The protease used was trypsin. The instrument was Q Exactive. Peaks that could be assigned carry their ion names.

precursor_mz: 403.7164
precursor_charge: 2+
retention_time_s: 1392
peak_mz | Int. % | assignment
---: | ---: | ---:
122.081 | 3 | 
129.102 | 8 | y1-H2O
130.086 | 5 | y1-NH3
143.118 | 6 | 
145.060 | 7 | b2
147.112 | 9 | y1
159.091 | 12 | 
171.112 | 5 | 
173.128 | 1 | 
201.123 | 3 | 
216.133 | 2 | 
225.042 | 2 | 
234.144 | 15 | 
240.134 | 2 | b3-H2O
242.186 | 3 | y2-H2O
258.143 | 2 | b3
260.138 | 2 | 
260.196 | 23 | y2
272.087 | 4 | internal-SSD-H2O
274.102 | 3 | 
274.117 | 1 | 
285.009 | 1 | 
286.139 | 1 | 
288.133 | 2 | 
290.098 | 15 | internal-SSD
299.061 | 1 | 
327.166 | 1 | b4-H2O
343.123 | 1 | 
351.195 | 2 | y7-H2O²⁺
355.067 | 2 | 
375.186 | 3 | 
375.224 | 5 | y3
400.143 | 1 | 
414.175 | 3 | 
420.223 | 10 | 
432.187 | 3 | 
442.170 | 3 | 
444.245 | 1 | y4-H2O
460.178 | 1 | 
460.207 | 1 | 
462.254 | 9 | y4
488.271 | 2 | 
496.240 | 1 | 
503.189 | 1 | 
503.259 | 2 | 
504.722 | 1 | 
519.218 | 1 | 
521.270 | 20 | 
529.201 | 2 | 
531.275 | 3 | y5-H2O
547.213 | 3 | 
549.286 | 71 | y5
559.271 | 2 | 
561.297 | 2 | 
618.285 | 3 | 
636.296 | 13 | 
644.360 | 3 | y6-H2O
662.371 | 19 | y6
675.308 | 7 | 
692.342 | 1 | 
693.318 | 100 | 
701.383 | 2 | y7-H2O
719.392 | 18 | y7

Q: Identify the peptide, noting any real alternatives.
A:
1) SGLSSDLK [high, 99%]

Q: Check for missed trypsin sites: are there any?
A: None were missed.

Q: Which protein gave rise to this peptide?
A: Lysine--tRNA ligase (lysS, Q53638), residues 34 to 41 (shared; other genes: 2).

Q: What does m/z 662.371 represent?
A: mz=662.371; ion=y6; description=the last 6 residues (LSSDLK), charge 1+